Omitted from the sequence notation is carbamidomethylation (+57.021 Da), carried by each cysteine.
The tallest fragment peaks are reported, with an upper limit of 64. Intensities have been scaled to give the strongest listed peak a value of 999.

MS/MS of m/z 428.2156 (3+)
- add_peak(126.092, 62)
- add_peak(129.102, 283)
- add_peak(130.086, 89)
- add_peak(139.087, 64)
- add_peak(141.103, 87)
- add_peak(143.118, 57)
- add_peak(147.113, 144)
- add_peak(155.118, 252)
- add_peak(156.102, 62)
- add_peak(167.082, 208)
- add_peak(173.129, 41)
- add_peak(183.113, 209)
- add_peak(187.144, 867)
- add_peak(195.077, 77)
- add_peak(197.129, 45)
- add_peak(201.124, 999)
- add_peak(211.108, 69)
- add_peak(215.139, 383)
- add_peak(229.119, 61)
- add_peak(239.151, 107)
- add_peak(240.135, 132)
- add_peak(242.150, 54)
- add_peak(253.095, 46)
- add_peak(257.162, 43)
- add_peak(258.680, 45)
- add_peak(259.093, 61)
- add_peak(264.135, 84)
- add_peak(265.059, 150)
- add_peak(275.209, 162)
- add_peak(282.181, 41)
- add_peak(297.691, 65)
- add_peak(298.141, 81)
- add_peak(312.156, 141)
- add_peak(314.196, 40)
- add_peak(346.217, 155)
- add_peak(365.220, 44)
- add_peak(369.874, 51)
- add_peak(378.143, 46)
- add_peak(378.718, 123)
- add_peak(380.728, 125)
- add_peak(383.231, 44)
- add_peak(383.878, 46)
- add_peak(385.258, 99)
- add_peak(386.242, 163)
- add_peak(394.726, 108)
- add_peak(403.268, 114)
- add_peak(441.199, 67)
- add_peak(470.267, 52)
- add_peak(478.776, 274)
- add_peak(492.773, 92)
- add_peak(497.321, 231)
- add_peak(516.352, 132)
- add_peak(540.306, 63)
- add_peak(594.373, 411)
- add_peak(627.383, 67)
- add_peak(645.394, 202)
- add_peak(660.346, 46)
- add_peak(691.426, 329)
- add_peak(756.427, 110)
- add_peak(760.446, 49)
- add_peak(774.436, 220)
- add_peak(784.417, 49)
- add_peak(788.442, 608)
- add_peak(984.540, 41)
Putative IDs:
  DLS[Phospho]LEEIQKK, probability 99%
Modifications: phosphorylation on S3
Theoretical neutral mass: 1281.6217 Da
Matched intensity: 37%
Cleavages seen: 7 of 9
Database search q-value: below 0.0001
Order not shown by the fragments: D1-L2, S3-L4
Interpreted peaks:
- add_peak(126.092, 62) [unknown]
- add_peak(129.102, 283) [y1-H2O+]
- add_peak(130.086, 89) [y1-NH3+]
- add_peak(139.087, 64) [unknown]
- add_peak(141.103, 87) [unknown]
- add_peak(143.118, 57) [unknown]
- add_peak(147.113, 144) [y1+]
- add_peak(155.118, 252) [unknown]
- add_peak(156.102, 62) [unknown]
- add_peak(167.082, 208) [unknown]
- add_peak(173.129, 41) [unknown]
- add_peak(183.113, 209) [unknown]
- add_peak(187.144, 867) [unknown]
- add_peak(195.077, 77) [unknown]
- add_peak(197.129, 45) [unknown]
- add_peak(201.124, 999) [a2+]
- add_peak(211.108, 69) [b2-H2O+]
- add_peak(215.139, 383) [unknown]
- add_peak(229.119, 61) [b2+]
- add_peak(239.151, 107) [unknown]
- add_peak(240.135, 132) [unknown]
- add_peak(242.150, 54) [unknown]
- add_peak(253.095, 46) [unknown]
- add_peak(257.162, 43) [unknown]
- add_peak(258.680, 45) [y4++]
- add_peak(259.093, 61) [unknown]
- add_peak(264.135, 84) [unknown]
- add_peak(265.059, 150) [unknown]
- add_peak(275.209, 162) [y2+]
- add_peak(282.181, 41) [unknown]
- add_peak(297.691, 65) [unknown]
- add_peak(298.141, 81) [b3-H3PO4+]
- add_peak(312.156, 141) [unknown]
- add_peak(314.196, 40) [y5-H2O++]
- add_peak(346.217, 155) [unknown]
- add_peak(365.220, 44) [unknown]
- add_peak(369.874, 51) [unknown]
- add_peak(378.143, 46) [unknown]
- add_peak(378.718, 123) [y6-H2O++]
- add_peak(380.728, 125) [unknown]
- add_peak(383.231, 44) [unknown]
- add_peak(383.878, 46) [unknown]
- add_peak(385.258, 99) [y3-H2O+]
- add_peak(386.242, 163) [y3-NH3+]
- add_peak(394.726, 108) [unknown]
- add_peak(403.268, 114) [y3+]
- add_peak(441.199, 67) [unknown]
- add_peak(470.267, 52) [unknown]
- add_peak(478.776, 274) [y8-H3PO4++]
- add_peak(492.773, 92) [unknown]
- add_peak(497.321, 231) [unknown]
- add_peak(516.352, 132) [y4+]
- add_peak(540.306, 63) [unknown]
- add_peak(594.373, 411) [unknown]
- add_peak(627.383, 67) [y5-H2O+]
- add_peak(645.394, 202) [y5+]
- add_peak(660.346, 46) [unknown]
- add_peak(691.426, 329) [unknown]
- add_peak(756.427, 110) [y6-H2O+]
- add_peak(760.446, 49) [unknown]
- add_peak(774.436, 220) [y6+]
- add_peak(784.417, 49) [unknown]
- add_peak(788.442, 608) [unknown]
- add_peak(984.540, 41) [unknown]

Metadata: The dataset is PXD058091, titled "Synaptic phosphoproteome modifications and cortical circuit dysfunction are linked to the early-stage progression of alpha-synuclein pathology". Sample source (organism): Mus musculus. Sample details: strain: C57; material: sensorimotor cortex homogenate; treatment: alpha-synuclein preformed fibrils; time: 3 months post-injection; extract: phosphopeptide enrichment (PolyMAC). The digest was prepared with trypsin. Note that the data were acquired on Orbitrap Fusion Lumos with HCD fragmentation.